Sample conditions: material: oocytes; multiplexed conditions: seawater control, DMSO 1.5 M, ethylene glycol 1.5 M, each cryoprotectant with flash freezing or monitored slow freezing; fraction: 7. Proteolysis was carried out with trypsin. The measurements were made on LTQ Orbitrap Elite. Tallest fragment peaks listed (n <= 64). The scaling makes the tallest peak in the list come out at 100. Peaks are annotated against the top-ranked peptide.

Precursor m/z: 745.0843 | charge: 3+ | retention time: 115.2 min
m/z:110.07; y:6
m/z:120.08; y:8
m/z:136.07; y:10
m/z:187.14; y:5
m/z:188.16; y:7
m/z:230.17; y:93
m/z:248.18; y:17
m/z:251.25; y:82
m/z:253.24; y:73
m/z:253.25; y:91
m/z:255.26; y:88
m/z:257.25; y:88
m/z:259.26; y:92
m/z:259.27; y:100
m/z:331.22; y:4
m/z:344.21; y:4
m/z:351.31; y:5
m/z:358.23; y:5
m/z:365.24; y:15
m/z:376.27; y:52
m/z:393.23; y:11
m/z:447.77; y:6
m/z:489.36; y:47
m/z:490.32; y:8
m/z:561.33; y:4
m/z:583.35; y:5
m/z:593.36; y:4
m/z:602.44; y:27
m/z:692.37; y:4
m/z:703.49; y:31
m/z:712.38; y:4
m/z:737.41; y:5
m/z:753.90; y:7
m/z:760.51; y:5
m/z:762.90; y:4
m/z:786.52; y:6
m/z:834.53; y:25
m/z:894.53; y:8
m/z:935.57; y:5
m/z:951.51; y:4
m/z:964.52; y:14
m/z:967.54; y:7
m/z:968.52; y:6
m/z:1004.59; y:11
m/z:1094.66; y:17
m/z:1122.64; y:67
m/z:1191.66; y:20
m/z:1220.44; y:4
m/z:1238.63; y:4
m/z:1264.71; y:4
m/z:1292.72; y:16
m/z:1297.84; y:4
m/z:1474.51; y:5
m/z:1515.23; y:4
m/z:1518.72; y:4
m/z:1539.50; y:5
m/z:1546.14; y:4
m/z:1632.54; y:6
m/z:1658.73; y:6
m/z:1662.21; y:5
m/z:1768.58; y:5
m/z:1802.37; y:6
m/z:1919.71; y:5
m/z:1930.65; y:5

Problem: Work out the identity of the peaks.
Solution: 376.27 [y1 +K[TMT6plex]], 489.36 [y2 +I], 602.44 [y3 +I], 703.49 [y4 +T], 393.23 [b1 +[TMT6plex]-Y], 894.53 [b4 +K[TMT6plex]GS], 447.77 [b4++], 1122.64 [b6 +ID], 692.37 [b8++ +C[Carbamidomethyl]T], 786.52 [y5-CH4SO], 365.24 [a1], 1094.66 [a6], 136.07 [immonium Y], 230.17 [cleaved tag]

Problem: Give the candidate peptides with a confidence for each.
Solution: {"[TMT6plex]-YK[TMT6plex]GSIDC[Carbamidomethyl]TM[Oxidation]TIIK[TMT6plex]": "firm"}

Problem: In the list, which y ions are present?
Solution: y1, y2, y3 and y4.

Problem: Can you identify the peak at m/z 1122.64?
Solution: Assignment for m/z 1122.64: b6, i.e. the first 6 residues (YKGSID), charge 1+.

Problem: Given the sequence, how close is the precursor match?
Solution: The m/z calculates to 745.0895, so the error is -7.0 ppm.